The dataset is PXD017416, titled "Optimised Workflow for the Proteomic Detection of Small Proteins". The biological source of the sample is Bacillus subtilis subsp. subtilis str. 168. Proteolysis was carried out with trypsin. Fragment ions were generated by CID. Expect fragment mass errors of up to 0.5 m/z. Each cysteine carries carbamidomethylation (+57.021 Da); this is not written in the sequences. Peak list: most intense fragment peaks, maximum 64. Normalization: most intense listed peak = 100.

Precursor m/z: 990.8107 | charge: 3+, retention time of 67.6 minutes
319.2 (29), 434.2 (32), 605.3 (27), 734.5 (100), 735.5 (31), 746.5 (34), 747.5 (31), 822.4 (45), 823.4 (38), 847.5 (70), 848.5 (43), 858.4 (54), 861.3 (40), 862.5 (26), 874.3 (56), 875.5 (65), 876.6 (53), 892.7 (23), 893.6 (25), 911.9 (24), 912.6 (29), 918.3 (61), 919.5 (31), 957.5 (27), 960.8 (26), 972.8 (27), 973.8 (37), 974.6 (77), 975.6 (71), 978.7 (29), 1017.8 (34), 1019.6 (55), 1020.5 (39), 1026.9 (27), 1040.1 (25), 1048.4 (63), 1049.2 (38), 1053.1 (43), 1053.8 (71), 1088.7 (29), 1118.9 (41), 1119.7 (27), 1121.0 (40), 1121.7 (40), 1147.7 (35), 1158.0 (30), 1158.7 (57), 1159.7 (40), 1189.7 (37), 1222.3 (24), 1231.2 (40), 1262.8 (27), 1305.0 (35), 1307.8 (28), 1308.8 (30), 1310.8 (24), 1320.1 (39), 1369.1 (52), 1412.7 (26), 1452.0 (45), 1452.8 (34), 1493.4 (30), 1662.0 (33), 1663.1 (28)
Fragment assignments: 605.3 -> y5, 734.5 -> y6, 735.5 -> y6 isotope, 847.5 -> y7, 848.5 -> y7 isotope, 858.4 -> b9-NH3, 875.5 -> b9, 911.9 -> b17^2, 957.5 -> b10-NH3, 974.6 -> b10, 1019.6 -> y9, 1020.5 -> y9 isotope, 1026.9 -> b19^2, 1048.4 -> y18^2, 1053.1 -> b20-H2O^2, 1088.7 -> y19-H2O^2, 1118.9 -> b21^2, 1121.7 -> b11, 1147.7 -> y10, 1305.0 -> b24^2, 1307.8 -> b13, 1310.8 -> y24-H2O^2, 1320.1 -> y24^2, 1369.1 -> b25^2
Proposed peptides: {"AFIN(deam)GNTGVVFGEWSEIQTAIEENQSK with an M+1 precursor": "leaning, 75%", "AFIN(deam)GNTGVVFGEWSEIQ(deam)TAIEENQSK": "doubtful, 5%", "something unlisted": "doubtful, 20%"}
The 1 Da shift has two readings: isotope or deamidation.
Organism: Bacillus subtilis
Neutral mass: 2969.410 Da (M+1 peak)